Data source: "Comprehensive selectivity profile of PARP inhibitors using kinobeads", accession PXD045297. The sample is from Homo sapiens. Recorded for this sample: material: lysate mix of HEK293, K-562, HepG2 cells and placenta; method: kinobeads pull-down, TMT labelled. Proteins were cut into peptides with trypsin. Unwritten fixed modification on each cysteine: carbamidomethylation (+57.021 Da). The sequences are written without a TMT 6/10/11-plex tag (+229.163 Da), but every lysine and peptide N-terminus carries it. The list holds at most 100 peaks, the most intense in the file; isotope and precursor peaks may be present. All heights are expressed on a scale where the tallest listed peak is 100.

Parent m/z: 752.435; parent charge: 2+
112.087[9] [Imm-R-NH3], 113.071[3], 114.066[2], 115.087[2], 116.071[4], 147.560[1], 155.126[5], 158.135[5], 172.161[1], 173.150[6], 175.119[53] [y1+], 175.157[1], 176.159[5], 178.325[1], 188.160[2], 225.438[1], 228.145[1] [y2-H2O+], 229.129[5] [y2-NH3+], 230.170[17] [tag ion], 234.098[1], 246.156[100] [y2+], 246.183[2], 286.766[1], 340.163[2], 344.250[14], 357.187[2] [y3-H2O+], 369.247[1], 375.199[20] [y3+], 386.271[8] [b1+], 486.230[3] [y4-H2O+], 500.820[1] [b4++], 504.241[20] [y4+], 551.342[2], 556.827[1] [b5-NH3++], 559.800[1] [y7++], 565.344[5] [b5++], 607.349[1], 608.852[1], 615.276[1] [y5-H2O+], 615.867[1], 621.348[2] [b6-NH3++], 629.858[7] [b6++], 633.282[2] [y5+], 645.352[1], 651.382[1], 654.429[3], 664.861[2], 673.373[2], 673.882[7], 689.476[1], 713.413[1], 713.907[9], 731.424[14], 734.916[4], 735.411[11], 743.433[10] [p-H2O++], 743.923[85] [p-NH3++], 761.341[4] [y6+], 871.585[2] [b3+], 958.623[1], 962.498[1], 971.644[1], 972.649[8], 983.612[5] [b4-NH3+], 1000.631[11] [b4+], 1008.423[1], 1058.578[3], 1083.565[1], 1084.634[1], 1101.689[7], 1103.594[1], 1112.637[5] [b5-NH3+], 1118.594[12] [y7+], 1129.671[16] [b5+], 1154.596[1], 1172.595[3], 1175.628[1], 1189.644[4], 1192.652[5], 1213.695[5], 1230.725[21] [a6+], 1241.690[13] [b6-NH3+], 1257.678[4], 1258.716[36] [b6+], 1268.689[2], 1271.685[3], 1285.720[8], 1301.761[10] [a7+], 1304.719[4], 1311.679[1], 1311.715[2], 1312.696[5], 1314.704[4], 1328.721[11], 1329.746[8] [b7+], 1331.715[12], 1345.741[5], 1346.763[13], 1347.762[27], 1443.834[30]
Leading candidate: RKQEEEAR
Estimated confidence: secure
PTMs: only the fixed ones | Explained intensity: 63% | Bond coverage: 7 of 7 | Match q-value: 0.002 | Stretches of unproven order: none